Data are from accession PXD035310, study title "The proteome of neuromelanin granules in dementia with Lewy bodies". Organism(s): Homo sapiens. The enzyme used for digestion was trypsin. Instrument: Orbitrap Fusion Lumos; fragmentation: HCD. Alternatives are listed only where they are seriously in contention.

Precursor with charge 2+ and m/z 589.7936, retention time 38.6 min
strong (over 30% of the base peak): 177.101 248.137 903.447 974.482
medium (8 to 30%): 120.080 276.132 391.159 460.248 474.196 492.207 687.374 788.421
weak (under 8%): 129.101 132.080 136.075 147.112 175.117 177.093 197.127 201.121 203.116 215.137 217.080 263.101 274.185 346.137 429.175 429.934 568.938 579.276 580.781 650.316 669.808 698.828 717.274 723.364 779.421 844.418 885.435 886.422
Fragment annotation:
m/z 120.08: F immonium
m/z 175.12: y(1)
m/z 177.10: a(1)
m/z 201.12: internal TV
m/z 217.08: internal DT
m/z 248.14: a(2)
m/z 274.19: y(2)
m/z 276.13: b(2)
m/z 391.16: b(3)
m/z 460.25: y(4)
m/z 474.20: b(4)-H2O
m/z 492.21: b(4)
m/z 580.78: prec-H2O^2
m/z 687.37: y(6)
m/z 788.42: y(7)
m/z 885.44: y(8)-H2O
m/z 886.42: y(8)-NH3
m/z 903.45: y(8)
m/z 974.48: y(9)
Rank 1: [+57.0215]-FADTVQGEVR - 75%
Precursor neutral mass: 1177.573 Da